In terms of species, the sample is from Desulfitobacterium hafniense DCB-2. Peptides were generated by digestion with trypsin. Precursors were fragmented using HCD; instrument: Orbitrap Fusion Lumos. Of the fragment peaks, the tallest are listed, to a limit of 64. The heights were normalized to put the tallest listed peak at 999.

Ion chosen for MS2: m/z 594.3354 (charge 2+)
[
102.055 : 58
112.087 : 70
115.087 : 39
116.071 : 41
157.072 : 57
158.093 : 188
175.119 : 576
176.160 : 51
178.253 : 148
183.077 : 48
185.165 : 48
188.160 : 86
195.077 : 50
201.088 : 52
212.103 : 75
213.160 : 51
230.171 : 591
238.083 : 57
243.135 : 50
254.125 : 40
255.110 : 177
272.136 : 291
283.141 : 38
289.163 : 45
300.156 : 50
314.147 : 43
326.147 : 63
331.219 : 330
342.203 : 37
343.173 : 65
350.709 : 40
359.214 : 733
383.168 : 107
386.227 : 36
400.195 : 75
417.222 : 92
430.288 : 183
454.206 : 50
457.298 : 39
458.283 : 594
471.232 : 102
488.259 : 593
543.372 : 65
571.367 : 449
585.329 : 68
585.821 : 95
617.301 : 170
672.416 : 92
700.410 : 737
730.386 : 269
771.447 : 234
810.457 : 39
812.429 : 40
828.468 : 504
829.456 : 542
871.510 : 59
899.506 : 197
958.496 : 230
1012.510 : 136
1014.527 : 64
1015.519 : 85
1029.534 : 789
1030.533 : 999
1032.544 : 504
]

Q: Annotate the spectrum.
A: y1 at 175.12; y2 at 289.16; y4 at 417.22; y5 at 488.26; y6 at 617.30; y7 at 730.39; y8 at 829.46; b1 at 359.21; b2 at 458.28; b3 at 571.37; b4 at 700.41; b5 at 771.45; b6 at 828.47; b7 at 899.51; y1-NH3 at 158.09; y2-NH3 at 272.14; y3-NH3 at 343.17; y4-NH3 at 400.20; y5-NH3 at 471.23; y8-NH3 at 812.43; b6-H2O at 810.46; a1 at 331.22; a2 at 430.29; a3 at 543.37; a4 at 672.42; a7 at 871.51; precursor-H2O 2+ at 585.33; precursor-NH3 2+ at 585.82; internal EA-H2O at 183.08; internal VI-CO at 185.17; internal EA at 201.09; internal VI at 213.16; internal IE at 243.14; internal AGAN at 314.15; internal VIE at 342.20; imm E at 102.06; imm R-NH3 at 112.09; cleaved tag at 230.17

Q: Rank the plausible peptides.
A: [+229.1629]-EVIEAGANR
Reliability: 99%

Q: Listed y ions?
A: y1, y2, y4, y5, y6, y7 and y8.

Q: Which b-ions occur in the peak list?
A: b1, b2, b3, b4, b5, b6 and b7.